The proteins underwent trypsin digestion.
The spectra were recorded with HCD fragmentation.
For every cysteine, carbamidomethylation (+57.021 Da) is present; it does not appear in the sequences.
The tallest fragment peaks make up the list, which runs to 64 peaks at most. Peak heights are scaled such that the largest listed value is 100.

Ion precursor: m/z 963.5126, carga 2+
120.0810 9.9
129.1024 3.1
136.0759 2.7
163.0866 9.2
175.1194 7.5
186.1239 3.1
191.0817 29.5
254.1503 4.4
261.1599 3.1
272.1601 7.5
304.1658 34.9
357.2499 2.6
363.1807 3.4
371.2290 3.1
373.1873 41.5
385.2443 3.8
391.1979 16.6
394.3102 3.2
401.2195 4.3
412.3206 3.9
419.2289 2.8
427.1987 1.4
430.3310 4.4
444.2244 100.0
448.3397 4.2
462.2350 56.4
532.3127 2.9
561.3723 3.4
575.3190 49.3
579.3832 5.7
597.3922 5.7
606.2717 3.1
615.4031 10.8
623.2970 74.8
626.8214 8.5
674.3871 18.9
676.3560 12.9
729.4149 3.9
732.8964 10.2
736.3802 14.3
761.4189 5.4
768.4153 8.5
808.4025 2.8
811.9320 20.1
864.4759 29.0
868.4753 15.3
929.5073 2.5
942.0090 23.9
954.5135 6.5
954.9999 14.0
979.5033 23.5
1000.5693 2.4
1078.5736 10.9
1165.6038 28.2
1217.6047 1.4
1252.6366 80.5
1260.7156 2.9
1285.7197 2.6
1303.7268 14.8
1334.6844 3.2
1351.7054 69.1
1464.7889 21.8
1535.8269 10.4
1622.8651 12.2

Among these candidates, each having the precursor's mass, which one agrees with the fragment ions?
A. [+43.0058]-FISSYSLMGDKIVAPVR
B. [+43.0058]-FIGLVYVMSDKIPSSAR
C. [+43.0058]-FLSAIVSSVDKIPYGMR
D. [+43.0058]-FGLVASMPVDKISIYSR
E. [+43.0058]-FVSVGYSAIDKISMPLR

Candidate C: [+43.0058]-FLSAIVSSVDKIPYGMR. Matched b and y fragment ions: 10 for A, 6 for B, 27 for C, 3 for D and 3 for E.

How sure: near certain, 99%
Ion assignments: 120.0810: imm. F | 136.0759: imm. Y | 163.0866: a1 | 175.1194: y1 | 191.0817: b1 | 254.1503: LSA-H2O internal | 272.1601: LSA internal | 304.1658: b2 | 363.1807: y3 | 371.2290: SAIV internal | 373.1873: b3-H2O | 385.2443: LSAI internal | 391.1979: b3 | 444.2244: b4-H2O | 462.2350: b4 | 575.3190: b5 | 606.2717: y5-NH3 | 623.2970: y5 | 626.8214: y11++ | 674.3871: b6 | 676.3560: y12++ | 732.8964: y13++ | 736.3802: y6 | 761.4189: b7 | 768.4153: y14++ | 811.9320: y15++ | 864.4759: y7 | 868.4753: y16++ | 929.5073: b9-H2O | 954.5135: precursor-H2O++ | 954.9999: precursor-NH3++ | 979.5033: y8 | 1078.5736: y9 | 1165.6038: y10 | 1252.6366: y11 | 1285.7197: b12-H2O | 1303.7268: b12 | 1334.6844: y12-NH3 | 1351.7054: y12 | 1464.7889: y13 | 1535.8269: y14 | 1622.8651: y15